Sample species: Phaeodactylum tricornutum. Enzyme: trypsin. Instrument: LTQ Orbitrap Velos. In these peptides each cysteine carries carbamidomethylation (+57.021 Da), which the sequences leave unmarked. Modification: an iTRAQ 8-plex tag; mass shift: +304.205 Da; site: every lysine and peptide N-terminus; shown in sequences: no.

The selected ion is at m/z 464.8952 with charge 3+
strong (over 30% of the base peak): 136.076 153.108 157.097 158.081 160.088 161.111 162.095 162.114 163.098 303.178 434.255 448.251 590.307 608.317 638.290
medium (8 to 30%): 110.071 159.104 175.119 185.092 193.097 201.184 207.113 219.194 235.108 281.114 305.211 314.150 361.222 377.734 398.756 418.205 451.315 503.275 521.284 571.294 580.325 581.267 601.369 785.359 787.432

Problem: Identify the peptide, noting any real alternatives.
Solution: Q[+0.9840]SSFGYDQR, very high, 99%

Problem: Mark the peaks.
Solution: 175.119 y_1 | 303.178 y_2 | 418.205 y_3 | 581.267 y_4 | 638.290 y_5 | 785.359 y_6 | 434.255 b_1 | 521.284 b_2 | 608.317 b_3 | 503.275 b_2-18 | 590.307 b_3-18 | 580.325 a_3 | 136.076 immonium Y | 305.211 intact tag

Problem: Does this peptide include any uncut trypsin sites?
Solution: None present.

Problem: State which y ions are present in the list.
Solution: y1, y2, y3, y4, y5 and y6.

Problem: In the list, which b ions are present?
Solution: b1, b2 and b3.

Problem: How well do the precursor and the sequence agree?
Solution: The error is +1.0 ppm relative to the theoretical m/z of 464.8947.